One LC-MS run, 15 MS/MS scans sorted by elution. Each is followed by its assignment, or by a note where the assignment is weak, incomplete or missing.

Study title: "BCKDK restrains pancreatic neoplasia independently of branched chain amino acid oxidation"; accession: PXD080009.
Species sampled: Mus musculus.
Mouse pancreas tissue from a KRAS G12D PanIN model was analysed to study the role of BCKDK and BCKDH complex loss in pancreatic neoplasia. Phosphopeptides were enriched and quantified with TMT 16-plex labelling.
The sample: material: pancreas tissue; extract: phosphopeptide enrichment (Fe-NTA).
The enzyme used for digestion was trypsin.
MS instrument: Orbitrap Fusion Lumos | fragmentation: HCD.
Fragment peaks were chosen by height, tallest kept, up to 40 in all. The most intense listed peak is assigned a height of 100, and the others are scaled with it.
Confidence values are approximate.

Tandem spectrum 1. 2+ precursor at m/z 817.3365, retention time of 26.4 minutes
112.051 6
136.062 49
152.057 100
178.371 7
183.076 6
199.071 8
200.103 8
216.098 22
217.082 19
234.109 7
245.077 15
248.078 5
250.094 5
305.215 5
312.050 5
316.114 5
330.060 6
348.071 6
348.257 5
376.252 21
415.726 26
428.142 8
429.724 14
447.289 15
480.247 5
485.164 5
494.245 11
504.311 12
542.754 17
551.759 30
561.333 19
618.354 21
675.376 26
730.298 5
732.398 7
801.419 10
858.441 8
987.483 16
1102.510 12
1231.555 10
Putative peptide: [TMTpro]-AAGGGGGS[Phospho]GEDEAQS
Certainty: 99%
Other contenders: nothing close
Annotation: [(234.109, "y2"), (376.252, "b1"), (447.289, "b2"), (504.311, "b3"), (561.333, "b4"), (618.354, "b5"), (675.376, "b6"), (732.398, "b7"), (216.098, "y2-H2O"), (217.082, "y2-NH3"), (801.419, "b8-H3PO4"), (858.441, "b9-H3PO4"), (987.483, "b10-H3PO4"), (1102.510, "b11-H3PO4"), (1231.555, "b12-H3PO4"), (348.257, "a1"), (316.114, "int. DEA"), (305.215, "tag ion")]

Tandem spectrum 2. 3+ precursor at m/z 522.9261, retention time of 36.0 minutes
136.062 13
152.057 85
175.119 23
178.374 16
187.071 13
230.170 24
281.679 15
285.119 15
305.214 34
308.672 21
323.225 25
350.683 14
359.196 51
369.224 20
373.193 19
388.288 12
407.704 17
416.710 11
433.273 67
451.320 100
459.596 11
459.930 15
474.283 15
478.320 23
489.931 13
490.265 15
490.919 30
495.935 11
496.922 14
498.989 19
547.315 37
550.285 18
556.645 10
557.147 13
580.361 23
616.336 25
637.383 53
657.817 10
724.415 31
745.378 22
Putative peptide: [TMTpro]-QNS[Phospho]ESGEK[TMTpro]
Certainty: 99%
Other contenders: nothing close
Annotation: [(451.320, "y1"), (580.361, "y2"), (637.383, "y3"), (724.415, "y4"), (433.273, "b1"), (547.315, "b2"), (281.679, "y2-H2O++"), (616.336, "b3-H3PO4"), (745.378, "b4-H3PO4"), (490.265, "prec-H3PO4+++"), (305.214, "tag ion")]

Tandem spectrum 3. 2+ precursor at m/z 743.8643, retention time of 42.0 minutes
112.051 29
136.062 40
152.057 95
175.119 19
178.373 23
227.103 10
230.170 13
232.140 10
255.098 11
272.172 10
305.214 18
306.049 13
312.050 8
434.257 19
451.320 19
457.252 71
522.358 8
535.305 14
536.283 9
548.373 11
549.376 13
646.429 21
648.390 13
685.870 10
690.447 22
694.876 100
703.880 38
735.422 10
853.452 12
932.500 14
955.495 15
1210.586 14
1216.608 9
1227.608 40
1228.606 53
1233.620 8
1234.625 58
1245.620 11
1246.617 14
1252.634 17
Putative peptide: [TMTpro]-ETLSQS[Phospho]PQGR
Certainty: 99%
Other contenders: nothing close
Annotation: [(175.119, "y1"), (232.140, "y2"), (457.252, "y4"), (434.257, "b1"), (535.305, "b2"), (648.390, "b3"), (735.422, "b4"), (955.495, "y9-H3PO4"), (932.500, "b6-H3PO4"), (694.876, "prec-H3PO4++"), (305.214, "tag ion")]

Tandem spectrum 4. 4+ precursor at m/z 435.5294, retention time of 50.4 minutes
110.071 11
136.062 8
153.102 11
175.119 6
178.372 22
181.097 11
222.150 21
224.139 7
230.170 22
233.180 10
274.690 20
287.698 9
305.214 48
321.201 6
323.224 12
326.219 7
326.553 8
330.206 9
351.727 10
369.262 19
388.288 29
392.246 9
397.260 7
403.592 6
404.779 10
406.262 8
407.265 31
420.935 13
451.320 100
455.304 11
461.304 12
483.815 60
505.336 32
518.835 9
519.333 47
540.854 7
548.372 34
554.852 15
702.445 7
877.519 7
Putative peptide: [TMTpro]-K[TMTpro]ATGAAT[Dehydrated]PK[TMTpro]
Certainty: 90%
Other contenders: nothing close
Annotation: [(451.320, "y1"), (548.372, "y2"), (274.690, "y2++"), (702.445, "y4"), (351.727, "y4++"), (369.262, "b1++"), (404.779, "b2++"), (455.304, "b3++"), (483.815, "b4++"), (519.333, "b5++"), (554.852, "b6++"), (153.102, "int. T[Dehydrated]P-CO"), (181.097, "int. T[Dehydrated]P"), (305.214, "tag ion")]

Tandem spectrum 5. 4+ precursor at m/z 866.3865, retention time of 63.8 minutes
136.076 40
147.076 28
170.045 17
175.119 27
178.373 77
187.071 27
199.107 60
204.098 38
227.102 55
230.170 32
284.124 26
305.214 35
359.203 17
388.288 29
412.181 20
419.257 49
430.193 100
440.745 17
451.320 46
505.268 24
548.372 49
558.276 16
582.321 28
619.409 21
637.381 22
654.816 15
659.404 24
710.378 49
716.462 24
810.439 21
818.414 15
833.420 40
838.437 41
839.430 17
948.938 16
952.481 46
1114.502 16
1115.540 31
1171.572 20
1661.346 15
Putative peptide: [TMTpro]-NYQQNYQNSESGEK[TMTpro]NEGSES[Phospho]APEGQ
Certainty: 30%
Other contenders: [TMTpro]-NYQQNYQNS[Phospho]ESGEK[TMTpro]NEGSESAPEGQ, 20%; [TMTpro]-NYQQNYQNSESGEK[TMTpro]NEGS[Phospho]ESAPEGQ, 20%; [TMTpro]-NYQQNYQNSES[Phospho]GEK[TMTpro]NEGSESAPEGQ, 15%
Positional isomers that this scan does not fully resolve.
Annotation (top candidate): [(147.076, "y1"), (204.098, "y2"), (430.193, "y4"), (419.257, "b1"), (582.321, "b2"), (710.378, "b3"), (838.437, "b4"), (952.481, "b5"), (1115.540, "b6"), (187.071, "y2-NH3"), (412.181, "y4-H2O"), (810.439, "a4"), (284.124, "int. PEG"), (136.076, "Imm-Y"), (305.214, "tag ion")]

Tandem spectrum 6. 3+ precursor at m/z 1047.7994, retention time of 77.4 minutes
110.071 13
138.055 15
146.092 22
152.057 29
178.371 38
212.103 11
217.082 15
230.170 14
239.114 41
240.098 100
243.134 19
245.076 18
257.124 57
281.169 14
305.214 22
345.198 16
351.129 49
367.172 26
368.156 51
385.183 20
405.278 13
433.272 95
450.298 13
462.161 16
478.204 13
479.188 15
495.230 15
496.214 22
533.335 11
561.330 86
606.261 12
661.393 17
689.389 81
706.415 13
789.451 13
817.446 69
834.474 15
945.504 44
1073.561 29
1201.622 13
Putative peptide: [TMTpro]-QQQQQQQQQQQEQQHSS[Phospho]FEDEL
Certainty: 50%
Other contenders: [TMTpro]-QQQQQQQQQQQEQQHS[Phospho]SFEDEL, 40%
Positional isomers that this scan does not fully resolve.
Annotation (top candidate): [(433.272, "b1"), (561.330, "b2"), (689.389, "b3"), (817.446, "b4"), (945.504, "b5"), (1073.561, "b6"), (1201.622, "b7"), (243.134, "y2-H2O"), (405.278, "a1"), (533.335, "a2"), (661.393, "a3"), (789.451, "a4"), (217.082, "int. ED-CO"), (245.076, "int. ED"), (257.124, "int. QQ"), (385.183, "int. QQQ"), (110.071, "Imm-H"), (305.214, "tag ion")]

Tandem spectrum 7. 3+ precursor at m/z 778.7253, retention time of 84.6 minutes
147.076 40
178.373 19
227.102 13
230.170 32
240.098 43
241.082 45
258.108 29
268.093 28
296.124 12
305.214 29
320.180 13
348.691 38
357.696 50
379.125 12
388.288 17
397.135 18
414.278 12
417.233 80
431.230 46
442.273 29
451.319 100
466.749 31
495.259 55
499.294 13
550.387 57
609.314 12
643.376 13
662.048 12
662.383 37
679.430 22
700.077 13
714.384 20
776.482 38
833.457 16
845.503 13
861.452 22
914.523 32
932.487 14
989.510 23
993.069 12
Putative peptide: [TMTpro]-HGGTGFAGIDSSS[Phospho]PEVK[TMTpro]
Certainty: 85%
Other contenders: [TMTpro]-HGGTGFAGIDS[Phospho]SSPEVK[TMTpro], 5%; [TMTpro]-HGGTGFAGIDSS[Phospho]SPEVK[TMTpro], 5%
Positional isomers that this scan does not fully resolve.
Annotation (top candidate): [(451.319, "y1"), (550.387, "y2"), (679.430, "y3"), (776.482, "y4"), (442.273, "b1"), (499.294, "b2"), (714.384, "b5"), (357.696, "b5++"), (861.452, "b6"), (431.230, "b6++"), (932.487, "b7"), (466.749, "b7++"), (989.510, "b8"), (495.259, "b8++"), (609.314, "b10++"), (845.503, "y5-H3PO4"), (320.180, "b4-H2O++"), (348.691, "b5-H2O++"), (414.278, "a1"), (833.457, "a6"), (227.102, "int. PE"), (305.214, "tag ion")]

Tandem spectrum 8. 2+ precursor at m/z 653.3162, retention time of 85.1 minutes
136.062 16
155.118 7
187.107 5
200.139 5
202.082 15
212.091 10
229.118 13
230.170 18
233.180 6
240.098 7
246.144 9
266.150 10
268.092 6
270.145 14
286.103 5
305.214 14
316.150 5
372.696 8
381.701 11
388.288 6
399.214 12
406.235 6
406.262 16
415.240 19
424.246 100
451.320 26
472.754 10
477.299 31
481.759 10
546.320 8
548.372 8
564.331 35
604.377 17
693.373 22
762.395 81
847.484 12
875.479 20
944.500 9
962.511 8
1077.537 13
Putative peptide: [TMTpro]-TASES[Phospho]ISNL
Certainty: 99%
Other contenders: nothing close
Annotation: [(246.144, "y2"), (406.262, "b1"), (477.299, "b2"), (564.331, "b3"), (693.373, "b4"), (229.118, "y2-NH3"), (316.150, "y3-NH3"), (546.320, "b3-H2O"), (762.395, "b5-H3PO4"), (875.479, "b6-H3PO4"), (962.511, "b7-H3PO4"), (305.214, "tag ion")]

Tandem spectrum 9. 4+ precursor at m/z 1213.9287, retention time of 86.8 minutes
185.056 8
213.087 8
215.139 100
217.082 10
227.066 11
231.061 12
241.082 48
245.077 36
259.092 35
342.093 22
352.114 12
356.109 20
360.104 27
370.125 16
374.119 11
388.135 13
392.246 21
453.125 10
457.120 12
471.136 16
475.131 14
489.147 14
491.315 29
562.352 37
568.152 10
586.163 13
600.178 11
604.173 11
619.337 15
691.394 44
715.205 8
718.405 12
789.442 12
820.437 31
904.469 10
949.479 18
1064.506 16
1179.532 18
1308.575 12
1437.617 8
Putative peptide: [TMTpro]-SVAEEEDDEEEDEDDEDEDDEEEDDEDDDEEEEEEEPV
Certainty: 90%
Other contenders: nothing close
Annotation: [(215.139, "y2"), (392.246, "b1"), (491.315, "b2"), (562.352, "b3"), (691.394, "b4"), (820.437, "b5"), (949.479, "b6"), (1064.506, "b7"), (1179.532, "b8"), (1308.575, "b9"), (1437.617, "b10"), (217.082, "int. ED-CO"), (227.066, "int. ED-H2O"), (231.061, "int. DD"), (241.082, "int. EE-H2O"), (245.077, "int. ED"), (259.092, "int. EE"), (342.093, "int. EDD-H2O"), (356.109, "int. EED-H2O"), (360.104, "int. EDD"), (370.125, "int. EEE-H2O"), (374.119, "int. EED"), (388.135, "int. EEE"), (475.131, "int. DEDD"), (489.147, "int. EEDD")]

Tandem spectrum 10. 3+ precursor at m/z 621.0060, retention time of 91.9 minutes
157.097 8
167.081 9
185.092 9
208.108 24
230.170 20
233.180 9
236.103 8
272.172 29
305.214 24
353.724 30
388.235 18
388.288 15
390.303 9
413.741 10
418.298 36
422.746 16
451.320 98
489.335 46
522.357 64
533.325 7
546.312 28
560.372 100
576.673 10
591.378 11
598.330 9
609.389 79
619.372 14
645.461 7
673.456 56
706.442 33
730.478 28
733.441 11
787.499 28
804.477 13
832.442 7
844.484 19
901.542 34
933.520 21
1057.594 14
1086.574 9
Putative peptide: [TMTpro]-LAALGGNSS[Phospho]PSAK[TMTpro]
Certainty: 90%
Other contenders: [TMTpro]-LAALGGNS[Phospho]SPSAK[TMTpro], 5%
Positional isomers that this scan does not fully resolve.
Annotation (top candidate): [(451.320, "y1"), (522.357, "y2"), (609.389, "y3"), (706.442, "y4"), (353.724, "y4++"), (418.298, "b1"), (489.335, "b2"), (560.372, "b3"), (673.456, "b4"), (730.478, "b5"), (787.499, "b6"), (901.542, "b7"), (591.378, "y3-H2O"), (388.235, "y5-H3PO4++"), (1057.594, "b9-H3PO4"), (390.303, "a1"), (645.461, "a4"), (157.097, "int. PS-CO"), (167.081, "int. PS-H2O"), (185.092, "int. PS"), (305.214, "tag ion")]

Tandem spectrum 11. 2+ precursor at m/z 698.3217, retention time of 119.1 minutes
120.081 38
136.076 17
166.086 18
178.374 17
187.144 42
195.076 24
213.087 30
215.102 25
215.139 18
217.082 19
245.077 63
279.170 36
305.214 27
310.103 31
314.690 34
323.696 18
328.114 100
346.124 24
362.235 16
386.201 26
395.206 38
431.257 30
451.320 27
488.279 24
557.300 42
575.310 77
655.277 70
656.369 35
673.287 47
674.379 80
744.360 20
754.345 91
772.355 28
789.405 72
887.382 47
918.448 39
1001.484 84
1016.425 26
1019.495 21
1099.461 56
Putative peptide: [TMTpro]-GS[Phospho]GSVDETLF
Certainty: 99%
Other contenders: nothing close
Annotation: [(166.086, "y1"), (279.170, "y2"), (362.235, "b1"), (673.287, "b4"), (772.355, "b5"), (887.382, "b6"), (1016.425, "b7"), (431.257, "b2-H3PO4"), (488.279, "b3-H3PO4"), (575.310, "b4-H3PO4"), (655.277, "b4-H2O"), (674.379, "b5-H3PO4"), (754.345, "b5-H2O"), (789.405, "b6-H3PO4"), (918.448, "b7-H3PO4"), (1019.495, "b8-H3PO4"), (1099.461, "b8-H2O"), (744.360, "a5"), (187.144, "int. TL-CO"), (215.102, "int. VD"), (215.139, "int. TL"), (217.082, "int. DE-CO"), (245.077, "int. DE"), (328.114, "int. DET-H2O"), (346.124, "int. DET"), (120.081, "Imm-F"), (305.214, "tag ion")]

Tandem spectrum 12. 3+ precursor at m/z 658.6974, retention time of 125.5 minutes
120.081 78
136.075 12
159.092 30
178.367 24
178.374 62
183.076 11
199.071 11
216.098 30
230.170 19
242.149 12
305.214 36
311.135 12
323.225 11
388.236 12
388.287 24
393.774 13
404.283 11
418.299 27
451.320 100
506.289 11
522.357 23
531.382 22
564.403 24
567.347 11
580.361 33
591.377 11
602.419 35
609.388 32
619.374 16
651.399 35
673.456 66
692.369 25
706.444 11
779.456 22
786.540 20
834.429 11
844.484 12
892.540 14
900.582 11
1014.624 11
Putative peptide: [TMTpro]-LLAALGGNSS[Phospho]PSAK[TMTpro]
Certainty: 85%
Other contenders: [TMTpro]-LLAALGGNS[Phospho]SPSAK[TMTpro], 5%
Positional isomers that this scan does not fully resolve.
Annotation (top candidate): [(451.320, "y1"), (522.357, "y2"), (609.388, "y3"), (706.444, "y4"), (418.299, "b1"), (531.382, "b2"), (602.419, "b3"), (673.456, "b4"), (786.540, "b5"), (900.582, "b7"), (1014.624, "b8"), (591.377, "y3-H2O"), (388.236, "y5-H3PO4++"), (242.149, "int. ALG"), (305.214, "tag ion")]

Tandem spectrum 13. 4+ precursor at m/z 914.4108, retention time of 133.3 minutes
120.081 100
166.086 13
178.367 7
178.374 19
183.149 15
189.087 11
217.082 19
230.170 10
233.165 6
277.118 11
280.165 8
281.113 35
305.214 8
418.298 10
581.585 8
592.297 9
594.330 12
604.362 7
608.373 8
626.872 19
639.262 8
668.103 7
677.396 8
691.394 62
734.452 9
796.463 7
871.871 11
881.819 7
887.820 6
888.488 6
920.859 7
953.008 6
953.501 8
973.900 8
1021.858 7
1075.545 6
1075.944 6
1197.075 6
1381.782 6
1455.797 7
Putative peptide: [TMTpro]-LGEESK[TMTpro]EPLS[Phospho]DEDEEDNDDVEPISEF
Certainty: 90%
Other contenders: nothing close
Annotation: [(166.086, "y1"), (592.297, "y5"), (418.298, "b1"), (604.362, "b3"), (626.872, "b6++"), (1381.782, "b7"), (691.394, "b7++"), (796.463, "b9++"), (277.118, "y2-H2O"), (888.488, "b11-H3PO4++"), (953.008, "b12-H3PO4++"), (1197.075, "b16-H3PO4++"), (189.087, "int. ES-CO"), (217.082, "int. ES"), (120.081, "Imm-F"), (305.214, "tag ion")]

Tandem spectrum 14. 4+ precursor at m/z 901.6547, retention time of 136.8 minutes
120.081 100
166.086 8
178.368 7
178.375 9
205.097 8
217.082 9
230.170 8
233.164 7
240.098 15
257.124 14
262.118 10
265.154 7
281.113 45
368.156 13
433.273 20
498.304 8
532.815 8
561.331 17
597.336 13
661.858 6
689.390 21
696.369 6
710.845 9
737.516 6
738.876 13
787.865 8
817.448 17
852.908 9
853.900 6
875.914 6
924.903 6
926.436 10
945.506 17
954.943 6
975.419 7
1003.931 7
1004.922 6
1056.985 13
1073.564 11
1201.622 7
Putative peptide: [TMTpro]-QQQQQQQQQQQEQQHSS[Phospho]FEDELSEVF
Certainty: 30%
Other contenders: [TMTpro]-QQQQQQQQQQQEQQHS[Phospho]SFEDELSEVF, 30%; [TMTpro]-QQQQQQQQQQQEQQHSSFEDELS[Phospho]EVF, 30%
Positional isomers that this scan does not fully resolve.
Annotation (top candidate): [(166.086, "y1"), (265.154, "y2"), (433.273, "b1"), (561.331, "b2"), (689.390, "b3"), (817.448, "b4"), (945.506, "b5"), (1073.564, "b6"), (1201.622, "b7"), (217.082, "int. SE"), (257.124, "int. QQ"), (120.081, "Imm-F")]

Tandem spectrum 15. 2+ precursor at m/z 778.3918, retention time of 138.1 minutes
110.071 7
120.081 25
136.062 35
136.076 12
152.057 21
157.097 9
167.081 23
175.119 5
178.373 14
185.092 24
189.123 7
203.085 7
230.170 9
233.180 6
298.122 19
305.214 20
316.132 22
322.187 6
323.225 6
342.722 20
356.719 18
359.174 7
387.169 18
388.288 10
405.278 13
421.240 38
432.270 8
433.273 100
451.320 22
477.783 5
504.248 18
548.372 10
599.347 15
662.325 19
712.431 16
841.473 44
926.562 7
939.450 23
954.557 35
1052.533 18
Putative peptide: [TMTpro]-QPS[Phospho]IELPSMAV
Certainty: 99%
Other contenders: nothing close
Annotation: [(189.123, "y2"), (504.248, "y5"), (433.273, "b1"), (939.450, "b5"), (1052.533, "b6"), (599.347, "b3-H3PO4"), (712.431, "b4-H3PO4"), (841.473, "b5-H3PO4"), (954.557, "b6-H3PO4"), (405.278, "a1"), (298.122, "int. PSM-H2O"), (316.132, "int. PSM"), (387.169, "int. PSMA"), (305.214, "tag ion")]